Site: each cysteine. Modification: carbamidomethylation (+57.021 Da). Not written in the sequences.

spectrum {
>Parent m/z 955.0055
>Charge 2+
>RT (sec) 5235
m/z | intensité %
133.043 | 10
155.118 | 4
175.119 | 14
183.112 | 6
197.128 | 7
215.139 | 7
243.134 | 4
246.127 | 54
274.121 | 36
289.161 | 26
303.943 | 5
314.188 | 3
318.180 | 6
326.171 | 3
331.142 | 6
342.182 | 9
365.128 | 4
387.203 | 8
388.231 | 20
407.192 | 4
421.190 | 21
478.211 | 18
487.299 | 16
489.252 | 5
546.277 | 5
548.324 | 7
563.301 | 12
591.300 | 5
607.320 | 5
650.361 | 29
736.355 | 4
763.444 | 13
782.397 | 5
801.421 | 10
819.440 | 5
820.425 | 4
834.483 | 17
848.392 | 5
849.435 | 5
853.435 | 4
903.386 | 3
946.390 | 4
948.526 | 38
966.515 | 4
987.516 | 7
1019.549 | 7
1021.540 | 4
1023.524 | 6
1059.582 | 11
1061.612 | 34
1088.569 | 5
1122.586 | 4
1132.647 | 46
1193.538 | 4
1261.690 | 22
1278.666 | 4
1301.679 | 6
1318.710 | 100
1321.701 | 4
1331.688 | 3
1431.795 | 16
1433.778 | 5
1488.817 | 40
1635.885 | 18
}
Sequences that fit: {"CLFGLGEALNAIYVVGGR": "99%"}
Calculated mass: 1907.9928 Da | Intensity explained: 75% | Bonds covered: 15 of 17
Labelled peaks: 133.043 a1 | 175.119 y1 | 246.127 a2 | 274.121 b2 | 289.161 y3 | 318.180 internal LFG | 388.231 y4 | 421.190 b3 | 478.211 b4 | 487.299 y5 | 563.301 a5 | 591.300 b5 | 650.361 y6 | 763.444 y7 | 834.483 y8 | 848.392 b8 | 948.526 y9 | 1061.612 y10 | 1132.647 y11 | 1261.690 y12 | 1301.679 y13-NH3 | 1318.710 y13 | 1431.795 y14 | 1488.817 y15 | 1635.885 y16

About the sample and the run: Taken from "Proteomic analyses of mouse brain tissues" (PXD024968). Source organism: Mus musculus. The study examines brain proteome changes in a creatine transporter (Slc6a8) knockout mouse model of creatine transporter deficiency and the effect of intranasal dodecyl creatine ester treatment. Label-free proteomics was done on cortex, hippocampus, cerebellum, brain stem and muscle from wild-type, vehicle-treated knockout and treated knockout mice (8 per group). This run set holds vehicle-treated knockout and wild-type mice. Digestion: trypsin. Peptides were fragmented with HCD and the spectra were recorded on Q Exactive HF.